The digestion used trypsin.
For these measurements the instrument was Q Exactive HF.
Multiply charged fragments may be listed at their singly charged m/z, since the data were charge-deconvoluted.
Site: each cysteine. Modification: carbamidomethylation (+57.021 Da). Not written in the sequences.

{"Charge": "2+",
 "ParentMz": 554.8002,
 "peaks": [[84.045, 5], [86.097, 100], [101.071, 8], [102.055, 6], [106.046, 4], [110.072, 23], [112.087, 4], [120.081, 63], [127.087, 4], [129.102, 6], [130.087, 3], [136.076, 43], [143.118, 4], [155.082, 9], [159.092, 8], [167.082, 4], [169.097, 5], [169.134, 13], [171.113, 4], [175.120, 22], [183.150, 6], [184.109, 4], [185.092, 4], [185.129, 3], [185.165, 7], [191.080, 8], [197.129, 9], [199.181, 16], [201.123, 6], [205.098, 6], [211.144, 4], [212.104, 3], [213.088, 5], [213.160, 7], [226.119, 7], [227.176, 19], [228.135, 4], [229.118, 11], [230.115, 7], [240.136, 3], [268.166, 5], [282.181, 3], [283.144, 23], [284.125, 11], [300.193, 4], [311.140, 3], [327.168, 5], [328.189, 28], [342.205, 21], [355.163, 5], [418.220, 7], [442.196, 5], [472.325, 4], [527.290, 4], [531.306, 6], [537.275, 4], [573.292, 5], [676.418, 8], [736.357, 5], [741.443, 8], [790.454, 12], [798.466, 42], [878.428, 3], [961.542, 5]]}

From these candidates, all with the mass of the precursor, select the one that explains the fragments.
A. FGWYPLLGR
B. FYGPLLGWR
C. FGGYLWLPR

The peptide is FYGPLLGWR (B).

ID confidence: 0.99
Fragment assignments: 86.097 (imm. L/I) | 112.087 (imm. R-17) | 120.081 (imm. F) | 127.087 (int. GP-28) | 136.076 (imm. Y) | 143.118 (int. LG-28) | 155.082 (int. GP) | 159.092 (imm. W) | 171.113 (int. LG) | 175.120 (y1) | 183.150 (int. PL-28) | 199.181 (int. LL-28) | 211.144 (int. PL) | 227.176 (int. LL) | 268.166 (int. GPL) | 283.144 (a2) | 311.140 (b2) | 418.220 (y3) | 531.306 (y4) | 741.443 (y6) | 798.466 (y7)